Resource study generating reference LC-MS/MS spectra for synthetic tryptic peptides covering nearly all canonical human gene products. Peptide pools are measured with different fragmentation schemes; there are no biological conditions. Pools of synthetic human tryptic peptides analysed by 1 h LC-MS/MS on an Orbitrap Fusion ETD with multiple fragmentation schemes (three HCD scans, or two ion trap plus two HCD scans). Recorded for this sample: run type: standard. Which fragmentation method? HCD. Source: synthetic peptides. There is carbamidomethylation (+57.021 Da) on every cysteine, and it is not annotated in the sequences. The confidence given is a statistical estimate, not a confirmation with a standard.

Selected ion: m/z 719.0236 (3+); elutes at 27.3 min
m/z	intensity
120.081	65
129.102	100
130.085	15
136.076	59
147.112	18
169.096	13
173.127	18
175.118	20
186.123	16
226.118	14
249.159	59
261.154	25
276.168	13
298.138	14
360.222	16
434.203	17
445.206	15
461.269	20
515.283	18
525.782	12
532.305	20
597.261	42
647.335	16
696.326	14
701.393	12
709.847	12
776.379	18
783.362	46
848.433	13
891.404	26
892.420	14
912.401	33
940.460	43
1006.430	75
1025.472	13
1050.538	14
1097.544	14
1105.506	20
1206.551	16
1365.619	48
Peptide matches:
1. FKKPAEFTTVDDEDATVNK (99%)
Mods: none
Formula: C95H147N23O34
Calculated mass: 2154.0481 Da
Mass error: +0.4 ppm
Explained intensity: 56%
Backbone bonds with an ion: 13 of 18
Observed mass: 2154.049 Da
Matched peaks:
  120.081 Imm-F
  129.102 y1-H2O
  130.085 y1-NH3
  147.112 y1
  169.096 internal PA
  261.154 y2
  276.168 b2
  298.138 internal PAE
  360.222 y3
  445.206 internal PAEF
  461.269 y4
  515.283 y5-NH3
  525.782 b9^2+
  532.305 y5
  647.335 y6
  701.393 b6
  776.379 y7
  891.404 y8
  940.460 y17^2+
  1006.430 y9
  1105.506 y10
  1206.551 y11